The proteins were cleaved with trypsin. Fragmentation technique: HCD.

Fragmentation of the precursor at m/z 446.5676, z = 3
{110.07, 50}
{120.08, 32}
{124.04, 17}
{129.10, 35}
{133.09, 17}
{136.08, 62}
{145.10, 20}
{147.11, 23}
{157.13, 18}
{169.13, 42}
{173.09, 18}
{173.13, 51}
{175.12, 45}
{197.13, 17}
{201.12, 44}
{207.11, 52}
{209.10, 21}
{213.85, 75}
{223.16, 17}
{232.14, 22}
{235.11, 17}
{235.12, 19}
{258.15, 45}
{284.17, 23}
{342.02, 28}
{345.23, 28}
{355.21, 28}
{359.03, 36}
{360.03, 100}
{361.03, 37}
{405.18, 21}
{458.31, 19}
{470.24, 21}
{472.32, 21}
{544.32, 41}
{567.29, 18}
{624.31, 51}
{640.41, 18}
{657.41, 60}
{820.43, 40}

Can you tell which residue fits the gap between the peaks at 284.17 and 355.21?
Here the gap is 71.04, a match for alanine (A) with its residue mass of 71.04.

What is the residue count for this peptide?
13 residues in total.

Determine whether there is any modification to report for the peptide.
Yes: oxidation on M5 and deamidation on N10.

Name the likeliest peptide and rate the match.
ISLGM(+15.99)PVGPN(+0.98)AHK (98%)

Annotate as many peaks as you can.
110.07: H immonium, 129.10: y1-H2O, 147.11: y1, 173.13: a2, 201.12: b2, 258.15: int SLG, 284.17: y2, 355.21: y3, 405.18: int SLGM(+15.99), 470.24: y4, 567.29: y5, 624.31: y6, 820.43: y8

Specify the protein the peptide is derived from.
Splicing factor 3B subunit 2 (SF3B2, Q13435, Homo sapiens), residues 615 to 627.

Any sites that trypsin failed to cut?
Missed cleavages: none.

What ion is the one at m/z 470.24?
For m/z 470.24, the assignment is y4: the last 4 residues (NAHK), charge 1+.